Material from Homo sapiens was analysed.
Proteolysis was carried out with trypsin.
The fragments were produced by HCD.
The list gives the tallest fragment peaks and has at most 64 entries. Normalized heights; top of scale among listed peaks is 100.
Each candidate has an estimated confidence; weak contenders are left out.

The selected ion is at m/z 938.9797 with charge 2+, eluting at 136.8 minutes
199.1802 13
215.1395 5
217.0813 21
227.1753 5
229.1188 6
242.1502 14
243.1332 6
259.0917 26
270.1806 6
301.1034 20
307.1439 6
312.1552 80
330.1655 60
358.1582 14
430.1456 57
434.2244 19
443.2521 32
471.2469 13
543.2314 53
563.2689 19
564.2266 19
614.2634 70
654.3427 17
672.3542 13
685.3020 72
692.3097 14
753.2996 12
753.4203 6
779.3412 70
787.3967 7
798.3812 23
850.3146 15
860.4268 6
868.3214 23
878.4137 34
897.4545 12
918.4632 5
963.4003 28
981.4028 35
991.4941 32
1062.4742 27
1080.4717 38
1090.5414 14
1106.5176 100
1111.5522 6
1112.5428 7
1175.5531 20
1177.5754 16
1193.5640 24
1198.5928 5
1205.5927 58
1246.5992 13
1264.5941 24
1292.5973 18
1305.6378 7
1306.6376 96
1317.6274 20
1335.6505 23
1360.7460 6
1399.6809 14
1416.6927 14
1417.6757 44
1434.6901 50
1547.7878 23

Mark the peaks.
internal IL-28 = 199.18, internal TI = 215.14, b2 = 217.08, internal IL = 227.18, internal DL = 229.12, internal LQ = 242.15, internal Q[Deamidated]E = 259.09, b3-18 = 312.16, b3 = 330.17, y4 = 434.22, b4 = 443.25, y5 = 563.27, b6-18 = 654.34, b6 = 672.35, y6 = 692.31, b7-18 = 753.42, y7 = 779.34, y8 = 878.41, y9 = 991.49, y10 = 1106.52, y11 = 1205.59, y12 = 1306.64, y13-18 = 1416.69, y13-17 = 1417.68, y13 = 1434.69, y14 = 1547.79

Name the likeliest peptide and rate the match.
{"DTILQTVDLVSQ[Deamidated]ETGEK": "99%"}

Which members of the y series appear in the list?
y4, y5, y6, y7, y8, y9, y10, y11, y12, y13 and y14.